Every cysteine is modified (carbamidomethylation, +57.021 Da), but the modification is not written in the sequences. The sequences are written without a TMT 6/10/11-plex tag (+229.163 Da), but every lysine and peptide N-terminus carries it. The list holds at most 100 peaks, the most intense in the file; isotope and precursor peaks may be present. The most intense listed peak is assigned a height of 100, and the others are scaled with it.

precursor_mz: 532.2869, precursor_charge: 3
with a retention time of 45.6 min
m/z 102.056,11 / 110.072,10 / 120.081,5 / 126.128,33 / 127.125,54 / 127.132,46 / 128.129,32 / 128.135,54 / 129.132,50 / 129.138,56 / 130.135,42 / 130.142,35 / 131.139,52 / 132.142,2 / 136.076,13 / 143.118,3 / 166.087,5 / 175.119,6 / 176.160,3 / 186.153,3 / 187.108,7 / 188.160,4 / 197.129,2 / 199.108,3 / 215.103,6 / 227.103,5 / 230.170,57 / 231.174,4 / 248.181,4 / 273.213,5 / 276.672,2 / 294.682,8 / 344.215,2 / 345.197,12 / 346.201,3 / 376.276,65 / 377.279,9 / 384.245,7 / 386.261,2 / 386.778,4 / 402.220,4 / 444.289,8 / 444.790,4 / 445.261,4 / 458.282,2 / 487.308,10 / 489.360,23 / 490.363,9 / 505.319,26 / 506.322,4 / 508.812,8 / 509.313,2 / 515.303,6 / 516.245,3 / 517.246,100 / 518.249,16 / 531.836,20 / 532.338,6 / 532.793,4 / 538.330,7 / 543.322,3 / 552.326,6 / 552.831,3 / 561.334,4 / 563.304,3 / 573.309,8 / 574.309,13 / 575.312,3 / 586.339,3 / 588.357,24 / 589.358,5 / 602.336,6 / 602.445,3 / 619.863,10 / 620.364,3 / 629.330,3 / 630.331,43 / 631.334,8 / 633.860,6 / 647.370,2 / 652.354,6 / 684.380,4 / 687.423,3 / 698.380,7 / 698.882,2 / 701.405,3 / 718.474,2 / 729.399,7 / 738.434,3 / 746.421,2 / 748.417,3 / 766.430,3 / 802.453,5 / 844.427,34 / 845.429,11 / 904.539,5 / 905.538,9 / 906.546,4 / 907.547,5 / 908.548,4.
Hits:
1. DGDIVDVM[Oxidation]EK: near certain, 99%
Molecular formula: C62[13C]8H117N13[15N]2O24S
Calculated monoisotopic mass: 1593.8326 Da
Matched intensity: 74%
From protein: Sorbin and SH3 domain-containing protein 1 (Sorbs1, Q62417)
Species: Mus musculus
Order taken from the database: none
Explained peaks: 102.056 imm(E), 126.128 reporter ion, 127.125 reporter ion, 127.132 reporter ion, 128.129 reporter ion, 128.135 reporter ion, 129.132 reporter ion, 129.138 reporter ion, 130.135 reporter ion, 130.142 reporter ion, 131.139 reporter ion, 132.142 reporter ion+i, 187.108 int. VD-28, 215.103 int. VD, 230.170 cleaved tag, 231.174 cleaved tag+i, 345.197 b1, 346.201 b1+i, 376.276 y1, 377.279 y1+i, 402.220 b2, 487.308 y2-18, 505.319 y2, 506.322 y2+i, 517.246 b3, 518.249 b3+i, 588.357 y3-64, 589.358 y3-64+i, 602.336 a4, 630.331 b4, 631.334 b4+i, 652.354 y3, 687.423 y4-64, 701.405 a5, 729.399 b5, 802.453 y5-64, 844.427 b6, 845.429 b6+i

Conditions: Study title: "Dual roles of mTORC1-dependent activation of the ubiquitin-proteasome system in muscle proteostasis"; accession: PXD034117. The sample is from Mus musculus. Recorded for this sample: material: skeletal muscle. Cleavage enzyme: trypsin. Source instrument: Q Exactive HF.